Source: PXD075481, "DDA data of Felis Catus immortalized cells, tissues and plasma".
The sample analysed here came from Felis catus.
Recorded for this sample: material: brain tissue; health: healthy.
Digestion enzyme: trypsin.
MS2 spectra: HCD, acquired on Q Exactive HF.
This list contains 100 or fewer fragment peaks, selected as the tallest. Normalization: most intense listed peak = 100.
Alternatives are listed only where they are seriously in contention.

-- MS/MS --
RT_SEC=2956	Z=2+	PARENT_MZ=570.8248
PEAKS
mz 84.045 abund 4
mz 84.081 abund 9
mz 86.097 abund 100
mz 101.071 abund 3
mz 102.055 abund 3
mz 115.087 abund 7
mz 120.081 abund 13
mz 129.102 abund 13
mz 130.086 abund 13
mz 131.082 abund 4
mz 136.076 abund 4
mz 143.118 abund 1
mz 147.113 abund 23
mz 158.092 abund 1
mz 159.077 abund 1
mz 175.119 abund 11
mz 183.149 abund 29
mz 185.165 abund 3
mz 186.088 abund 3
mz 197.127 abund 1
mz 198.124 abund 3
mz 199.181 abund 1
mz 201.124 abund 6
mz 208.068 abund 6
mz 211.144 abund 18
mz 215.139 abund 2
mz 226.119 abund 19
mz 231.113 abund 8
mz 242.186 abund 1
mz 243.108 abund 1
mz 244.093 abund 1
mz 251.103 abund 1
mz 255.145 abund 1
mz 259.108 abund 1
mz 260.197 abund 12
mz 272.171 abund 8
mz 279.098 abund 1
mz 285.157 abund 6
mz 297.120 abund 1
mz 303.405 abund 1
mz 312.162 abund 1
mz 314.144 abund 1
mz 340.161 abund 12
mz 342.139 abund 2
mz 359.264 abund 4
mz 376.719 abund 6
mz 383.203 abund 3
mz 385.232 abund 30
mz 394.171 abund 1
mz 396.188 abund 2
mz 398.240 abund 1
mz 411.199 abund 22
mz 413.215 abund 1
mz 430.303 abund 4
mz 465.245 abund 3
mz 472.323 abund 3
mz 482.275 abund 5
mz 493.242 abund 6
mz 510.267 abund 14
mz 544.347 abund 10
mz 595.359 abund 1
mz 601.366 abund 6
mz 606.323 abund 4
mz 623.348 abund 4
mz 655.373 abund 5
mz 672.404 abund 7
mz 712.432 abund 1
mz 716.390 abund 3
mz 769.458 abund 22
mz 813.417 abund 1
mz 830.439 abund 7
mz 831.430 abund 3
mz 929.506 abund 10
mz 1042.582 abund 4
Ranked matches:
- (-17.03)-QFLPQNAVLK: confident, 99%
Precursor error: +1.0 ppm
Explained intensity: 77%
Backbone bonds with an ion: 8 of 9
Source protein: Lipase A, lysosomal acid type (LIPA, A0ABI7WC50)
Residues: 358-367
Species: Felis catus
Measured neutral mass: 1139.635 Da
Order taken from the database: Q1-F2
Peaks accounted for: a1 (84.045), imm(K-NH3) (84.081), imm(L/I) (86.097), imm(Q) (101.071), imm(F) (120.081), y1-H2O (129.102), y1-NH3 (130.086), y1 (147.113), NA-CO internal (158.092), LP-CO internal (183.149), NA internal (186.088), PQ-CO internal (198.124), LP internal (211.144), PQ internal (226.119), a2 (231.113), y2-H2O (242.186), QN internal (243.108), b2 (259.108), y2 (260.197), NAV internal (285.157), QNA internal (314.144), PQN internal (340.161), y3 (359.264), y7-NH3++ (376.719), y7++ (385.232), NAVL internal (398.240), PQNA internal (411.199), QNAV internal (413.215), y4 (430.303), PQNAV internal (510.267), y5 (544.347), PQNAVL internal (623.348), y6-NH3 (655.373), y6 (672.404), y7 (769.458)